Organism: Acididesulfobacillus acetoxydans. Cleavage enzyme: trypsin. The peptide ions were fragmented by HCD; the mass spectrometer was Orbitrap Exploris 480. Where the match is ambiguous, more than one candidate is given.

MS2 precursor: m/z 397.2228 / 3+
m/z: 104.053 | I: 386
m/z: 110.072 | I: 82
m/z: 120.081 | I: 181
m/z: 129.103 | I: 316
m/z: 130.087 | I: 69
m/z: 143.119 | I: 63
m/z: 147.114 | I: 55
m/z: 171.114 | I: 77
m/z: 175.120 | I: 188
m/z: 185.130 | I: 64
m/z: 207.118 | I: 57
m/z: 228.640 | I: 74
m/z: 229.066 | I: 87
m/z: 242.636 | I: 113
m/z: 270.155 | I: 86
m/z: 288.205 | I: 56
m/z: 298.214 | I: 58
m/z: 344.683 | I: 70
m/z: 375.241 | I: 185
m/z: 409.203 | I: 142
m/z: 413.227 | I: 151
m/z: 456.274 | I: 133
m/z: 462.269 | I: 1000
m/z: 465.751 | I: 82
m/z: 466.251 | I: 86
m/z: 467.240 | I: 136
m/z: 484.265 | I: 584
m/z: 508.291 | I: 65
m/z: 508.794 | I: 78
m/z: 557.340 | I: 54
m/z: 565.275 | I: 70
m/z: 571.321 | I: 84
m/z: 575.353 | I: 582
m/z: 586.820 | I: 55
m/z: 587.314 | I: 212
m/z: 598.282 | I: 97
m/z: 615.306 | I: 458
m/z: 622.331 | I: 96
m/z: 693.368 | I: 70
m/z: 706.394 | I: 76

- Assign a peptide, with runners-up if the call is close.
  QRQAMLSSLR
Match confidence: 99%

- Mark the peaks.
  104.053 [immonium M] | 175.120 [y1+] | 207.118 [b3++] | 242.636 [b4++] | 288.205 [y2+] | 375.241 [y3+] | 413.227 [b3+] | 456.274 [a4+] | 462.269 [y4+] | 466.251 [b4-H2O+] | 467.240 [b4-NH3+] | 484.265 [b4+] | 557.340 [y5-H2O+] | 575.353 [y5+] | 587.314 [a5+] | 598.282 [b5-NH3+] | 615.306 [b5+] | 706.394 [y6+]

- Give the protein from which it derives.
  Preprotein translocase, YajC subunit (DEACI_2351, A0A8S0WP49), residues 34 to 43.

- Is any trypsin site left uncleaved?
  1 missed, following R2.

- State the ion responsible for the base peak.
  You are looking at y4+ at m/z 462.269, which corresponds to the last 4 residues (SSLR), charge 1+.